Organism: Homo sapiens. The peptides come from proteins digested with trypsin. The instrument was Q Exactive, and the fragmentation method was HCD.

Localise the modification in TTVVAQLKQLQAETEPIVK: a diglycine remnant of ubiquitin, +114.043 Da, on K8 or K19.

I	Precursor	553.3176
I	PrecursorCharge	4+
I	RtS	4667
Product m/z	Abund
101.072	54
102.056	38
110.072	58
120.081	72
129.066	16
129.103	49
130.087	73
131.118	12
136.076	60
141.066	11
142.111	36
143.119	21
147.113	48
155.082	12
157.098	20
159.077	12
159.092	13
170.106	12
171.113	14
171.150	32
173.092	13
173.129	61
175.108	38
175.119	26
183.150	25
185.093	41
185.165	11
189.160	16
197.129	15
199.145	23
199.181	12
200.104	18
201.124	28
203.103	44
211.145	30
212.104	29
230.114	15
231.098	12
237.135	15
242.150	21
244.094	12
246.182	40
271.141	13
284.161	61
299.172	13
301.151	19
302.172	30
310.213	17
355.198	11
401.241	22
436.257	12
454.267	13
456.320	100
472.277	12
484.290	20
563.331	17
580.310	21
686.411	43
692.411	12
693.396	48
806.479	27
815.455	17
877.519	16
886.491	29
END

The site is K8, that is, TTVVAQLK[+114.0429]QLQAETEPIVK. A fit to y1 at 147.113, y4 at 456.320 and y6 at 686.411 is obtained with K8 and not with K19.

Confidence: confident, 99%
Assignments:
- immonium Q, 101.072
- immonium E, 102.056
- y1-18, 129.103
- y1-17, 130.087
- y1, 147.113
- a2, 175.108
- b2-18, 185.093
- b2, 203.103
- y2, 246.182
- b3-18, 284.161
- int. VAQ, 299.172
- b3, 302.172
- int. PIV, 310.213
- b4, 401.241
- b5-18, 454.267
- y4, 456.320
- b5, 472.277
- int. QLK[+114.0429], 484.290
- y6, 686.411
- y7, 815.455
- y8, 886.491